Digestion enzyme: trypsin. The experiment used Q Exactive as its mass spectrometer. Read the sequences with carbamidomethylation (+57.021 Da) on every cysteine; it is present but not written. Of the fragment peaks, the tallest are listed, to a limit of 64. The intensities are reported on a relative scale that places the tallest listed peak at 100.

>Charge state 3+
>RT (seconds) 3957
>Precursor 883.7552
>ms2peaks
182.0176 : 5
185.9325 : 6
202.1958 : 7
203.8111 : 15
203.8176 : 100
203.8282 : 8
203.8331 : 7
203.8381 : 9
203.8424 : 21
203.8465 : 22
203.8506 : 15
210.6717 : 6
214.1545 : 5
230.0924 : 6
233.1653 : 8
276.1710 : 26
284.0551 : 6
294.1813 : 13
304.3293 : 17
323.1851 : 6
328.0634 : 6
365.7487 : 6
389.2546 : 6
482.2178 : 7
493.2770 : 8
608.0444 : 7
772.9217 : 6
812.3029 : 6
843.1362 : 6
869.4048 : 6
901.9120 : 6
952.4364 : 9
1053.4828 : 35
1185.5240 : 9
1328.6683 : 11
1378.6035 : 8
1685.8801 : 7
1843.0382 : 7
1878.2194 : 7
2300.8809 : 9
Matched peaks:
294.18 → y2 +FK
493.28 → y4 +AQ
952.44 → y8
1053.48 → y9 +T
1378.60 → y12 +GHM
276.17 → b2 +KF
389.25 → b3 +I
1328.67 → b12
Best hit: KFIEETVHGMVGHMTSENEAQFK (0.90)
Share of listed intensity explained: 24%; Bond coverage: 8 of 22; Neutral mass: 2648.244 Da